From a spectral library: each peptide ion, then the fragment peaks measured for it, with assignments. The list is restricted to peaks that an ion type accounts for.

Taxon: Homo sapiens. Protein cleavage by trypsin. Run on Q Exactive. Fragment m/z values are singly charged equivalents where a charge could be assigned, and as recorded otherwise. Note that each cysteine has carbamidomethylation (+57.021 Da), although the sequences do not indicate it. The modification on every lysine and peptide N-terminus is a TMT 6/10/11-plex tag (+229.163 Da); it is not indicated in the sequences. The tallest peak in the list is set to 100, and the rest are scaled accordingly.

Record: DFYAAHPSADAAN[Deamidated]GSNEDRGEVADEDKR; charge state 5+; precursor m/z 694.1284
mz=797.402 RelativeIntensity=100 ion=b(5)
mz=1905.904 RelativeIntensity=64 ion=y(15)
mz=532.376 RelativeIntensity=59 ion=y(2)
mz=726.365 RelativeIntensity=53 ion=b(4)
mz=2533.154 RelativeIntensity=41 ion=y(22)
mz=2436.103 RelativeIntensity=39 ion=y(21)
mz=110.071 RelativeIntensity=39 ion=Imm-H
mz=2163.007 RelativeIntensity=28 ion=y(18)
mz=934.460 RelativeIntensity=25 ion=b(6)
mz=2020.935 RelativeIntensity=20 ion=y(16)
mz=776.445 RelativeIntensity=19 ion=y(4)
mz=655.328 RelativeIntensity=19 ion=b(3)
mz=906.466 RelativeIntensity=17 ion=a(6)
mz=2278.033 RelativeIntensity=15 ion=y(19)
mz=2003.912 RelativeIntensity=12 ion=y(16)-NH3
mz=1403.740 RelativeIntensity=10 ion=y(10)
mz=230.170 RelativeIntensity=9 ion=cleaved tag
mz=783.694 RelativeIntensity=8 ion=y(20)+++
mz=697.994 RelativeIntensity=8 ion=y(17)+++
mz=492.265 RelativeIntensity=8 ion=b(2)
mz=769.405 RelativeIntensity=7 ion=a(5)
mz=371.155 RelativeIntensity=7 ion=int(PSAD)
mz=185.092 RelativeIntensity=6 ion=int(PS)
mz=688.328 RelativeIntensity=6 ion=b(11)++
mz=2091.972 RelativeIntensity=5 ion=y(17)
mz=345.197 RelativeIntensity=5 ion=b(1)
mz=1518.766 RelativeIntensity=4 ion=y(11)
mz=157.097 RelativeIntensity=4 ion=int(PS-CO)
mz=624.324 RelativeIntensity=4 ion=y(9)++
mz=175.119 RelativeIntensity=4 ion=y(1)
mz=274.103 RelativeIntensity=3 ion=int(SAD)
mz=627.330 RelativeIntensity=3 ion=a(3)
mz=1304.605 RelativeIntensity=3 ion=b(10)
mz=2515.135 RelativeIntensity=2 ion=y(22)-H2O
mz=167.081 RelativeIntensity=2 ion=int(PS-H2O)
mz=159.076 RelativeIntensity=2 ion=int(SA)
mz=235.118 RelativeIntensity=2 ion=int(HP)
mz=324.205 RelativeIntensity=2 ion=y(3)++
mz=944.944 RelativeIntensity=1 ion=y(15)-NH3++
mz=136.075 RelativeIntensity=1 ion=Imm-Y
mz=442.193 RelativeIntensity=1 ion=int(PSADA)
mz=515.351 RelativeIntensity=1 ion=y(2)-NH3
Probability: 95%

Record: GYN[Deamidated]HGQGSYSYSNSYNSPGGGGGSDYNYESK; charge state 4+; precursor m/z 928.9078
mz=463.307 RelativeIntensity=100 ion=y(2)
mz=592.350 RelativeIntensity=91 ion=y(3)
mz=1263.560 RelativeIntensity=77 ion=b(10)-H2O
mz=136.076 RelativeIntensity=57 ion=Imm-Y
mz=755.414 RelativeIntensity=43 ion=y(4)
mz=565.284 RelativeIntensity=42 ion=b(3)
mz=869.456 RelativeIntensity=35 ion=y(5)
mz=641.287 RelativeIntensity=32 ion=b(10)++
mz=507.236 RelativeIntensity=30 ion=b(8)-H2O++
mz=376.276 RelativeIntensity=30 ion=y(1)
mz=1714.731 RelativeIntensity=28 ion=b(14)-H2O
mz=702.341 RelativeIntensity=27 ion=b(4)
mz=1645.705 RelativeIntensity=23 ion=b(13)
mz=472.726 RelativeIntensity=19 ion=b(7)++
mz=230.170 RelativeIntensity=14 ion=cleaved tag
mz=1031.474 RelativeIntensity=14 ion=b(8)
mz=1032.521 RelativeIntensity=11 ion=y(6)
mz=887.420 RelativeIntensity=9 ion=b(6)
mz=814.346 RelativeIntensity=6 ion=b(13)-H2O++
mz=808.868 RelativeIntensity=6 ion=y(14)++
mz=1039.938 RelativeIntensity=6 ion=b(17)-H2O++
mz=278.113 RelativeIntensity=6 ion=int(YN)
mz=574.344 RelativeIntensity=6 ion=y(3)-H2O
mz=588.770 RelativeIntensity=6 ion=b(9)-H2O++
mz=202.082 RelativeIntensity=6 ion=int(SN)
mz=866.874 RelativeIntensity=6 ion=b(14)++
mz=722.824 RelativeIntensity=5 ion=b(11)++
mz=223.108 RelativeIntensity=5 ion=int(SY-CO)
mz=251.102 RelativeIntensity=5 ion=int(SY)
mz=380.185 RelativeIntensity=5 ion=b(5)++
mz=269.123 RelativeIntensity=5 ion=int(PGGG)
mz=351.674 RelativeIntensity=4 ion=b(4)++
mz=356.156 RelativeIntensity=4 ion=int(NSPG)
Probability: 95%

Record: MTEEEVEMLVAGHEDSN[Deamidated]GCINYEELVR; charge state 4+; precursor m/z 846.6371
mz=849.384 RelativeIntensity=100 ion=b(5)
mz=1077.494 RelativeIntensity=88 ion=b(7)
mz=922.461 RelativeIntensity=64 ion=y(7)
mz=948.452 RelativeIntensity=45 ion=b(6)
mz=1208.535 RelativeIntensity=45 ion=b(8)
mz=808.418 RelativeIntensity=41 ion=y(6)
mz=645.355 RelativeIntensity=36 ion=y(5)
mz=720.341 RelativeIntensity=31 ion=b(4)
mz=1321.621 RelativeIntensity=25 ion=b(9)
mz=516.313 RelativeIntensity=23 ion=y(4)
mz=1252.597 RelativeIntensity=17 ion=y(10)
mz=905.434 RelativeIntensity=17 ion=y(7)-NH3
mz=1420.689 RelativeIntensity=16 ion=b(10)
mz=175.118 RelativeIntensity=16 ion=y(1)
mz=1929.873 RelativeIntensity=15 ion=b(15)
mz=1035.544 RelativeIntensity=15 ion=y(8)
mz=591.300 RelativeIntensity=15 ion=b(3)
mz=110.071 RelativeIntensity=12 ion=Imm-H
mz=387.270 RelativeIntensity=12 ion=y(3)
mz=1491.723 RelativeIntensity=9 ion=b(11)
mz=821.390 RelativeIntensity=9 ion=a(5)
mz=136.075 RelativeIntensity=9 ion=Imm-Y
mz=2131.935 RelativeIntensity=7 ion=b(17)
mz=2016.900 RelativeIntensity=7 ion=b(16)
mz=195.087 RelativeIntensity=7 ion=int(GH)
mz=133.043 RelativeIntensity=7 ion=Imm-C(cam)
mz=361.210 RelativeIntensity=7 ion=b(1)
mz=1814.848 RelativeIntensity=7 ion=b(14)
mz=230.170 RelativeIntensity=7 ion=cleaved tag
mz=2170.944 RelativeIntensity=6 ion=b(18)-H2O
mz=1367.624 RelativeIntensity=6 ion=y(11)
mz=274.186 RelativeIntensity=6 ion=y(2)
mz=1454.660 RelativeIntensity=5 ion=y(12)
mz=266.124 RelativeIntensity=5 ion=int(AGH)
mz=439.156 RelativeIntensity=5 ion=int(GHED)
mz=462.257 RelativeIntensity=5 ion=b(2)
mz=395.166 RelativeIntensity=5 ion=int(AGHE)
mz=250.118 RelativeIntensity=5 ion=int(NY-CO)
mz=1998.893 RelativeIntensity=5 ion=b(16)-H2O
mz=1569.682 RelativeIntensity=5 ion=y(13)
mz=920.457 RelativeIntensity=4 ion=a(6)
mz=167.092 RelativeIntensity=4 ion=int(GH-CO)
mz=1685.809 RelativeIntensity=4 ion=b(13)
mz=229.118 RelativeIntensity=4 ion=int(EV)
mz=692.348 RelativeIntensity=4 ion=a(4)
mz=324.130 RelativeIntensity=4 ion=int(GHE)
mz=422.155 RelativeIntensity=4 ion=int(YEE)
mz=627.343 RelativeIntensity=4 ion=y(5)-H2O
mz=259.092 RelativeIntensity=4 ion=int(EE)
mz=536.197 RelativeIntensity=4 ion=int(NYEE)
mz=261.089 RelativeIntensity=3 ion=int(EM)
mz=278.113 RelativeIntensity=3 ion=int(NY)
mz=267.108 RelativeIntensity=3 ion=int(HE)
mz=365.192 RelativeIntensity=3 ion=int(VAGH)
mz=1548.739 RelativeIntensity=3 ion=b(12)
mz=1698.723 RelativeIntensity=3 ion=y(14)
mz=1174.998 RelativeIntensity=3 ion=b(19)++
mz=1049.499 RelativeIntensity=3 ion=a(7)
mz=257.160 RelativeIntensity=3 ion=y(2)-NH3
mz=1195.573 RelativeIntensity=3 ion=y(9)
mz=382.134 RelativeIntensity=3 ion=int(HED)
mz=1657.805 RelativeIntensity=3 ion=a(13)
mz=241.081 RelativeIntensity=2 ion=int(EE-H2O)
mz=2113.920 RelativeIntensity=2 ion=b(17)-H2O
mz=563.304 RelativeIntensity=2 ion=a(3)
mz=293.112 RelativeIntensity=2 ion=int(YE)
mz=1235.570 RelativeIntensity=2 ion=y(10)-NH3
mz=831.378 RelativeIntensity=2 ion=b(5)-H2O
mz=407.154 RelativeIntensity=2 ion=int(NYE)
mz=333.215 RelativeIntensity=2 ion=a(1)
mz=372.175 RelativeIntensity=2 ion=int(EEL)
mz=498.302 RelativeIntensity=2 ion=y(4)-H2O
mz=2330.969 RelativeIntensity=2 ion=b(19)-H2O
Probability: 99%